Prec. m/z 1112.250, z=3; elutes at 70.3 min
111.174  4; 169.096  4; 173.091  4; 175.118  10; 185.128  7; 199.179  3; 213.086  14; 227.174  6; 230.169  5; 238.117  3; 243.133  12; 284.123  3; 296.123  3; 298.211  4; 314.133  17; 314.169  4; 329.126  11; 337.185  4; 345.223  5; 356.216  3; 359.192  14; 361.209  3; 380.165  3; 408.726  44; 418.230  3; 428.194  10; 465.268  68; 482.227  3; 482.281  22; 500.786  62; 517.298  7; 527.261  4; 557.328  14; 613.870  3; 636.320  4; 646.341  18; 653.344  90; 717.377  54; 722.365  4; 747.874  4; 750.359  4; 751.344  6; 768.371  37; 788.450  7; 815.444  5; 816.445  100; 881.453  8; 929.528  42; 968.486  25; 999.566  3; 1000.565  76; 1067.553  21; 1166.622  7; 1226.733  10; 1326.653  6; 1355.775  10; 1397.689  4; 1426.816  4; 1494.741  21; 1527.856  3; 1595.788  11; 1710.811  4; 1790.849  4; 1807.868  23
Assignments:
mz,ion
169.096,PA internal
173.091,AT internal
175.118,y1
185.128,IA internal
199.179,LL-CO internal
213.086,PD internal
227.174,LL internal
230.169,whole tag
243.133,LE internal
296.123,TPD-H2O internal
298.211,IAL internal
314.133,TPD internal
314.169,LEA internal
329.126,PAC(cam) internal
345.223,y3
356.216,LLE internal
361.209,b1
380.165,GNHA internal
418.230,b2
428.194,PAC(cam)V internal
482.281,y4
517.298,b3
527.261,PAC(cam)VV internal
636.320,y6-NH3
646.341,b4
653.344,y6
717.377,b5
747.874,y14^2
751.344,y7-NH3
768.371,y7
788.450,a6
816.445,b6
881.453,y8
929.528,b7
968.486,y9
1000.565,b8
1067.553,y10
1166.622,y11
1226.733,b10
1326.653,y12
1355.775,b11
1397.689,y13
1426.816,b12
1494.741,y14
1527.856,b13
1595.788,y15
1710.811,y16
1790.849,y17-NH3
1807.868,y17
Suggested sequence: (tmt)-MGVEAVIALLEATPDTPAC(cam)VVSLN(deam)GNHAVR
Reliability: 0.99
Mods: a TMT 6/10/11-plex tag on the N-terminus, carbamidomethylation on C19 and deamidation on N24; Calculated monoisotopic mass: 3333.7264 Da; Matched intensity: 76%; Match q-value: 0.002; Source protein: ATP-dependent 6-phosphofructokinase, platelet type (PFKP, Q01813); Residues: 325-354; Species: Homo sapiens; Residues whose order the peaks leave open: G25-N26, A28-V29

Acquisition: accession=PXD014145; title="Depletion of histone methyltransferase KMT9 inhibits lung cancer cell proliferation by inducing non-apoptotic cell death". Taxonomy: Homo sapiens. The sample: strain: A549; material: cells; time: 3 days after transfection; medium: DMEM with 10% fetal calf serum; mixed conditions: siControl and siKMT9alpha knock-down, 4 replicates each. Digestion of the proteins employed trypsin. Precursors were fragmented using HCD; instrument: Q Exactive.